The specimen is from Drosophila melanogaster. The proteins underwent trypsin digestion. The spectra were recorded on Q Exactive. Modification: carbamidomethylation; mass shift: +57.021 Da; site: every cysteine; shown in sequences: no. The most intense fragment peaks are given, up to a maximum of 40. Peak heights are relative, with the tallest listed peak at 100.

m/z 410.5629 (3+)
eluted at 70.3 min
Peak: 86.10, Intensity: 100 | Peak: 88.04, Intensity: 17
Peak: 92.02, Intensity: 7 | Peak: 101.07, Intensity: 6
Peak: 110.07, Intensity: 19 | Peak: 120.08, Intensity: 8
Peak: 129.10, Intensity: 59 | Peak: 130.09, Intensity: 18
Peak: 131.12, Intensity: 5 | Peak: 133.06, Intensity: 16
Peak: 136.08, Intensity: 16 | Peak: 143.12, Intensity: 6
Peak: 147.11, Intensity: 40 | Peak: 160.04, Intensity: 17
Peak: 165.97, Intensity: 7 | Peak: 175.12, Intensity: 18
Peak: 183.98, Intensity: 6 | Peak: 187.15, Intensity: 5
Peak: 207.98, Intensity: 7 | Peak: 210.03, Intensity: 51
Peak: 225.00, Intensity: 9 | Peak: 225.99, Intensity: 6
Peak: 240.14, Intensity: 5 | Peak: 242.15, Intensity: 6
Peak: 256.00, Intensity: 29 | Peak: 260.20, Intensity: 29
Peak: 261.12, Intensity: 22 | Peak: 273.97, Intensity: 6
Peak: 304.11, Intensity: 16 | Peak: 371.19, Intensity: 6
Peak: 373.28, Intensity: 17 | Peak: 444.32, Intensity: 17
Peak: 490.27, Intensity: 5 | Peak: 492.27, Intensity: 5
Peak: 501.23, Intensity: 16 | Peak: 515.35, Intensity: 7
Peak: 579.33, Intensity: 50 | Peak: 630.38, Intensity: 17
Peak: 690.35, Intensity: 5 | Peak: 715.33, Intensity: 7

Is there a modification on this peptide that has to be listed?
No, none to report.

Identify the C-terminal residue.
It is lysine (K).

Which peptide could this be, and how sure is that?
#1 DQKEVDAALLK - 0.99

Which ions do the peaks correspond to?
147.11  y1
260.20  y2
373.28  y3
187.15  y3^2
444.32  y4
515.35  y5
630.38  y6
501.23  b4
715.33  b6
129.10  y1-H2O
130.09  y1-NH3
88.04  a1
371.19  internal-DAAL
86.10  imm. L/I
101.07  imm. Q